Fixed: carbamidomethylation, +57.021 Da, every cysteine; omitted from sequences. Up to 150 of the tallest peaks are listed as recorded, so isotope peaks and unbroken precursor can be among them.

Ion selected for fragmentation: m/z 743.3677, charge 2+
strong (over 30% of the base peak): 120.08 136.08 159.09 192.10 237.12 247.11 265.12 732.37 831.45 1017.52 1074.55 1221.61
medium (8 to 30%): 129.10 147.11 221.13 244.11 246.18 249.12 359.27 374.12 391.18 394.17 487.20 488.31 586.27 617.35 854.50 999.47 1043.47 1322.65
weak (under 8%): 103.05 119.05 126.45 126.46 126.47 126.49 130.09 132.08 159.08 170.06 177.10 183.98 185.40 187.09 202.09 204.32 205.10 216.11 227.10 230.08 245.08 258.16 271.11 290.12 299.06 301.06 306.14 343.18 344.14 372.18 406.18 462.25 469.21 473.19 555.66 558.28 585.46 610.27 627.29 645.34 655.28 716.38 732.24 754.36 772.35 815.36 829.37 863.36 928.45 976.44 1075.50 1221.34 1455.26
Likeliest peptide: YTFGWVDEELVK
Certainty: 99%
Modified residues: none | Molecular formula: C71H100N14O21 | Bonds covered: 11 of 11 | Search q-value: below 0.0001 | Source protein: Peptidase A1 domain-containing protein (SMACR_07843, A0A8S8ZLD4) | Residues: 281-292 | Measured neutral mass: 1484.721 Da
Annotation: 120.08 Imm-F | 129.10 y1-H2O | 130.09 y1-NH3 | 136.08 Imm-Y | 147.11 y1 | 159.09 Imm-W | 177.10 int. FG-CO | 205.10 int. FG | 216.11 int. GW-CO | 221.13 int. TF-CO | 237.12 a2 | 244.11 int. GW | 245.08 int. DE | 246.18 y2 | 247.11 b2-H2O | 249.12 int. TF | 265.12 b2 | 343.18 int. GWV | 359.27 y3 | 372.18 int. EEL | 374.12 int. DEE | 391.18 int. FGW | 394.17 b3-H2O | 469.21 b4 | 473.19 int. VDEE | 487.20 int. DEEL | 488.31 y4 | 617.35 y5 | 627.29 a5 | 655.28 b5 | 732.37 y6 | 754.36 b6 | 831.45 y7 | 1017.52 y8 | 1074.55 y9 | 1221.61 y10 | 1322.65 y11

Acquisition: The sample is from Sordaria macrospora. Sample details: strain: R19027 (wild type); genotype: wild type; genome: PRJNA391581; material: mycelium; time: 7 days; medium: BMM liquid medium; method: trypsin digestion, pH 8. The peptides come from proteins digested with trypsin.